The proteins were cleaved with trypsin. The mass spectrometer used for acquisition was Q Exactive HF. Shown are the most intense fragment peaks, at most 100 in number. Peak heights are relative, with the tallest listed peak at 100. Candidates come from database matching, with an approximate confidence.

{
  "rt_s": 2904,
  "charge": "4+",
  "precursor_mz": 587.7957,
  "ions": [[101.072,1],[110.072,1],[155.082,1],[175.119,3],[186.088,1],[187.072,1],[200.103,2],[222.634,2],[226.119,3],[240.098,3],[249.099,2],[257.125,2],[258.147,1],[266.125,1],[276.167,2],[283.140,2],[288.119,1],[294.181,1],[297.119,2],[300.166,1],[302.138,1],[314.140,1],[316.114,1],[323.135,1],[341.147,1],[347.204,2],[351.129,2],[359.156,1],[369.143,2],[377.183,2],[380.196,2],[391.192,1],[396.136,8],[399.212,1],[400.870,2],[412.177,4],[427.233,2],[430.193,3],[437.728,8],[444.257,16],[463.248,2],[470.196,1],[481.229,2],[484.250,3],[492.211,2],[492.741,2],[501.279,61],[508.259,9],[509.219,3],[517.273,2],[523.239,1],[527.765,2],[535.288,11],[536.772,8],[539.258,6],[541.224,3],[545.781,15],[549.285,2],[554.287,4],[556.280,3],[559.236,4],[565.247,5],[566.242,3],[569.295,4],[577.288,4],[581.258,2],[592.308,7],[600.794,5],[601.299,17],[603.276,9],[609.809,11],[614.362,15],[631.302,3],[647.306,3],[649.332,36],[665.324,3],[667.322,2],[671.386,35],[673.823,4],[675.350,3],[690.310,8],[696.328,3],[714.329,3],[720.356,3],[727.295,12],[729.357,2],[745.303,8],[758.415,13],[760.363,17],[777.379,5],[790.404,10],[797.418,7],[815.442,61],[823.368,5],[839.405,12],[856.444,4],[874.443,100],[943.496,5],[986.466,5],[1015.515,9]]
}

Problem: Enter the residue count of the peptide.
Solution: Its length is 23 residues.

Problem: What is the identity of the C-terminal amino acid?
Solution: Residue: lysine (K).

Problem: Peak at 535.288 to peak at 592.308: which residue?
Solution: The residue mass of glycine (G) is 57.021, which matches the gap of 57.020.

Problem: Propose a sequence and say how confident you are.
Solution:
- QHM[Oxidation]IGPKPGAGQQQPQGGPGSFK | confident, 99%

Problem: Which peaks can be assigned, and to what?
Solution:
294.18,y2
535.29,y5
592.31,y6
649.33,y7
777.38,y8
874.44,y9
437.73,y9++
266.13,b2
517.27,b10++
545.78,b11++
609.81,b12++
673.82,b13++
760.36,y8-NH3
380.20,y8-H2O++
856.44,y9-H2O
492.74,y10-H2O++
249.10,b2-NH3
396.14,b3-NH3
509.22,b4-NH3
565.25,b5-H2O
566.24,b5-NH3
790.40,b7-H2O
1015.52,b10-H2O
508.26,b10-H2O++
536.77,b11-H2O++
600.79,b12-H2O++
601.30,b12-NH3++
665.32,b13-NH3++
729.36,b14-NH3++
101.07,a1
155.08,int GP
186.09,int GQ
226.12,int QP
257.13,int QQ
283.14,int PQG
539.26,int PGAGQQ
110.07,Imm-H
Probable second peptide in the scan: AATGEEGEAQGSGLGPATR, charge 3, m/z 586.95; its peaks: y1 175.12, y2 276.17, y3 347.20, b5 430.19, y4 444.26, y5 501.28, b6 559.24, y6 614.36, y7 671.39, b8 745.30, y8 758.42, y9 815.44, y10 943.50